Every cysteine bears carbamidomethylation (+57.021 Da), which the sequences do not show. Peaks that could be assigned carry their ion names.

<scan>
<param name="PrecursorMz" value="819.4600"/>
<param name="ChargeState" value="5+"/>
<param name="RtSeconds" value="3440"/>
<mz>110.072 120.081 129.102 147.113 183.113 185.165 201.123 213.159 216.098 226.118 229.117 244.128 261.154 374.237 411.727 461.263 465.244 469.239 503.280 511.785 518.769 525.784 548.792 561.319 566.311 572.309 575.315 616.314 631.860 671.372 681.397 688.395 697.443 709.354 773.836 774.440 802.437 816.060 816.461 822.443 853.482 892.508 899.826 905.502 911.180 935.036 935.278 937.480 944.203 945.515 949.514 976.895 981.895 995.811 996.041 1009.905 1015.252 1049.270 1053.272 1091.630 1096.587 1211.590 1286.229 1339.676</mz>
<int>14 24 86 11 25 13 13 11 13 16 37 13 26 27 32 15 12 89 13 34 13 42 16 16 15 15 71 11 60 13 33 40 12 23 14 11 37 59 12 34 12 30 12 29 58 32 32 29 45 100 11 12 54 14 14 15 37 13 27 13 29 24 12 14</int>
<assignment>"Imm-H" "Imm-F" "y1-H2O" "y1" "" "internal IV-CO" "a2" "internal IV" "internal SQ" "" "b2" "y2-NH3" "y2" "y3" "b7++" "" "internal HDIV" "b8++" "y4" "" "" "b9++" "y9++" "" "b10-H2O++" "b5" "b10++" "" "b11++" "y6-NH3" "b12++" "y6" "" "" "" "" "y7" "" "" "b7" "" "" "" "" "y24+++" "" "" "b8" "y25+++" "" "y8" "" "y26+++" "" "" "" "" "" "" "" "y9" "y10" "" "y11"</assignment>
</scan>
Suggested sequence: LDKSQIHDIVLVGGSTRIPKIQKLLQDFFNGKELNK picked at isotope +1 (prob. 45%); LDKSQIHDIVLVGGSTRIPKIQ(deam)KLLQDFFNGKELNK (prob. 35%); LDKSQIHDIVLVGGSTRIPKIQKLLQ(deam)DFFNGKELNK (prob. 10%)
Protein: Heat shock cognate 71 kDa protein (HSPA8, P11142) | Taxon: Homo sapiens | Precursor neutral mass: 4092.264 Da (M+1 peak)

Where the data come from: Sample source (organism): Homo sapiens. Peptides were generated by digestion with trypsin. How were the ions fragmented? By HCD.